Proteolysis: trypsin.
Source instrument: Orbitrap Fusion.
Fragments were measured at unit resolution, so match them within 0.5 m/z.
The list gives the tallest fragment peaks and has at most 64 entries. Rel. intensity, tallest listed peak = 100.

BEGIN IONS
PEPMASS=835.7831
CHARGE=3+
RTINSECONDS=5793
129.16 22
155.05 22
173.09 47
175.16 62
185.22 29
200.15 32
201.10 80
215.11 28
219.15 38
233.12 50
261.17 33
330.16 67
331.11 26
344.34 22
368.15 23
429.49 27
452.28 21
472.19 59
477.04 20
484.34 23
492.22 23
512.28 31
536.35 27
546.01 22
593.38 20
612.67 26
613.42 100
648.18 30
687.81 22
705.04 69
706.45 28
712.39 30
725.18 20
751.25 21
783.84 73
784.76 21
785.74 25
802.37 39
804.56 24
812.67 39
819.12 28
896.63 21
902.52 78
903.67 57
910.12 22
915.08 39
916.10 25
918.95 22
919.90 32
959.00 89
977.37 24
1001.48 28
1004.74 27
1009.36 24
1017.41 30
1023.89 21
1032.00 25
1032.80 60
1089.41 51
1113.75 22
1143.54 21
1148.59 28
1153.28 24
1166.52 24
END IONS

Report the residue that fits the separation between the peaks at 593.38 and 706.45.
The observed gap, 113.07, agrees with the residue mass of leucine or isoleucine (L/I), 113.08.

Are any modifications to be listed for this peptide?
No, none to report.

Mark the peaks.
y1 175.16, y5 593.38, y6 706.45, y8 902.52, y9 1017.41, y16 2+ 915.08, y17 2+ 959.00, y18 2+ 1032.00, y20 2+ 1153.28, b2 201.10, b3 330.16, b21 2+ 1166.52, y2-NH3 215.11, a2 173.09, b14 2+ or y14 2+ 802.37, y8 13C 903.67

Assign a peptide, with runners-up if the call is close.
AEELFSLLRDEGKDPVLYVVGR
Certainty: 99%

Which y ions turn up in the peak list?
y1, y5, y6, y8, y9, y16, y17, y18 and y20.

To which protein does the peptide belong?
ATP synthase gamma chain (atpG, A0R201), residues 100 to 121.

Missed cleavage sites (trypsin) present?
2 missed: after R9 and K13.